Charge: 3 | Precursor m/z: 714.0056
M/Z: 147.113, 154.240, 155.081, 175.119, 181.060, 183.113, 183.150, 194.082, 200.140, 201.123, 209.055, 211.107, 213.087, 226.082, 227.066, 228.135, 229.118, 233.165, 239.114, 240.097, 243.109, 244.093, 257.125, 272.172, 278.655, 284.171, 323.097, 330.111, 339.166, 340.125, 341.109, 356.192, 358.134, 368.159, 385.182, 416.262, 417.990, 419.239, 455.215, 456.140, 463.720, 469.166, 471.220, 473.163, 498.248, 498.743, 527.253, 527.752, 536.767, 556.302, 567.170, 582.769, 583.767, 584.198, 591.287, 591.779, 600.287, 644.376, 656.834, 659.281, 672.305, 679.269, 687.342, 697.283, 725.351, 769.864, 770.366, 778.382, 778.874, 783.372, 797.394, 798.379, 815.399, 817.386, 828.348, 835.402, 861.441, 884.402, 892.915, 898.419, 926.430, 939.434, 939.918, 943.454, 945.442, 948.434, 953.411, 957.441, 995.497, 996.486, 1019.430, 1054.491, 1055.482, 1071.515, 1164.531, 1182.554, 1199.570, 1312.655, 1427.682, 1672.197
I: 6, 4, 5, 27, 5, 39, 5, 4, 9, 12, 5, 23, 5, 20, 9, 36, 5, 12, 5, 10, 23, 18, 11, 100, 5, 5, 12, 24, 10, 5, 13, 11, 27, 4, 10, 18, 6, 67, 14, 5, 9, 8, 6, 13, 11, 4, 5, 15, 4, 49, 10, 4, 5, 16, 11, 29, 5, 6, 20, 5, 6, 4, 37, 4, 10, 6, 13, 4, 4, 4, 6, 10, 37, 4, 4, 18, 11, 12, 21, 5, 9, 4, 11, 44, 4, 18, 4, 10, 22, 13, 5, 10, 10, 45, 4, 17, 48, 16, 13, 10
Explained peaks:
mz,ion
175.119,y1
272.172,y2
419.239,y3
556.302,y4
278.655,y4 2+
687.342,y5
815.399,y6
943.454,y7
1071.515,y8
1199.570,y9
600.287,y9 2+
1312.655,y10
656.834,y10 2+
1427.682,y11
778.382,y12 2+
835.402,y13 2+
892.915,y14 2+
228.135,b2
356.192,b3
471.220,b4
828.348,b7
798.379,y6-NH3
926.430,y7-NH3
463.720,y7-NH3 2+
1054.491,y8-NH3
527.752,y8-NH3 2+
1182.554,y9-NH3
591.779,y9-NH3 2+
769.864,y12-NH3 2+
884.402,y14-NH3 2+
948.434,y15-NH3 2+
211.107,b2-NH3
339.166,b3-NH3
200.140,a2
201.123,internal-DI-CO
229.118,internal-DI
243.109,internal-NQ
244.093,internal-QD
257.125,internal-QQ
358.134,internal-NQD
385.182,internal-QQQ
473.163,internal-DNQD
Candidate: LNQDNQDIQQQQMHFPR (0.99)
Modifications: none; Monoisotopic mass: 2138.9916 Da; Precursor mass error: +1.6 ppm; Intensity explained: 65%; Bond coverage: 15 of 16; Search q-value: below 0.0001; Protein: Fat-body protein 1 (Fbp1, Q04691); Residues: 506-522; Taxon: Drosophila melanogaster; Neutral mass: 2138.995 Da

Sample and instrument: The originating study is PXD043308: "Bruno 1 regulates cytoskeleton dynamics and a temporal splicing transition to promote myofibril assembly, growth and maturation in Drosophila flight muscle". Sample from Drosophila melanogaster. Recorded for this sample: material: flight muscle. The proteins underwent trypsin digestion. How were the spectra acquired? On Q Exactive HF, using HCD.